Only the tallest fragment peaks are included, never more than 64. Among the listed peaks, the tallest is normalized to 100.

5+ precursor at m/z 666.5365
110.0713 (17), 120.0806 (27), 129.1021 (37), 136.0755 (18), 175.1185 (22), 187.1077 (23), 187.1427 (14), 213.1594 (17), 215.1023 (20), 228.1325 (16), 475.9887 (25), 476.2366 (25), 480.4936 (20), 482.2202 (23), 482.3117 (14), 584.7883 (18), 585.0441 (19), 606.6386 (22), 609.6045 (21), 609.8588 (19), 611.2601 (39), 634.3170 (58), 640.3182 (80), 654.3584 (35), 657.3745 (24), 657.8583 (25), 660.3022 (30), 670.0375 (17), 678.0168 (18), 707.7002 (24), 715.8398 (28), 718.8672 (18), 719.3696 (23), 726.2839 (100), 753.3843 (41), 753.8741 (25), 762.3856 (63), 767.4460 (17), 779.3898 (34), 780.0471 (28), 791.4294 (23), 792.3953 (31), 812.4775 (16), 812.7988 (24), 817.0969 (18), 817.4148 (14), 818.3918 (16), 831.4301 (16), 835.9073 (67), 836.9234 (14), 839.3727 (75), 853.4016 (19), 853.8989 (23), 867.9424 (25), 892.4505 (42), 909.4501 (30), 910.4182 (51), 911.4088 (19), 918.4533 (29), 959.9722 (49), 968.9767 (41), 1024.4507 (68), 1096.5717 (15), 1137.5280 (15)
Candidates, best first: {"TGKHPMALRDEVTSPGGTTIAALNALDECGFR": "probable"}
Modified residues: none
Formula: C141H230N42O47S2
Theoretical neutral mass: 3327.6340 Da
Precursor error: +3.6 ppm
Intensity explained: 53%
Bonds covered: 15 of 31
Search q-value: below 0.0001
Marked peaks: 726.2839 y6, 640.3182 y12 2+, 839.3727 y7, 1024.4507 y9, 762.3856 b14 2+, 634.3170 b6-H2O, 910.4182 y8, 959.9722 b19-H2O 2+, 968.9767 b19 2+, 753.3843 b14-H2O 2+, 611.2601 y5, 909.4501 b18-H2O 2+, 918.4533 b18 2+, 120.0806 immonium F, 753.8741 b14-NH3 2+, 867.9424 b17 2+, 707.7002 b21 3+, 719.3696 b13 2+ isotope, 482.2202 y4, 175.1185 y1, 718.8672 b13 2+, 110.0713 immonium H, 228.1325 int. LN, 1096.5717 b22 2+, 1137.5280 y10, 817.4148 y16-H2O 2+

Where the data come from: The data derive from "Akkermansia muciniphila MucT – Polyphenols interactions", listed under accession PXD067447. Species of origin: Akkermansia muciniphila ATCC BAA-835. Conditions of this sample: strain: MucT (ATCC BAA-835); material: cells; medium: basal medium; treatment: vehicle control; time: 21 h. Digested with trypsin. Which instrument and fragmentation? Orbitrap Exploris 480 and HCD.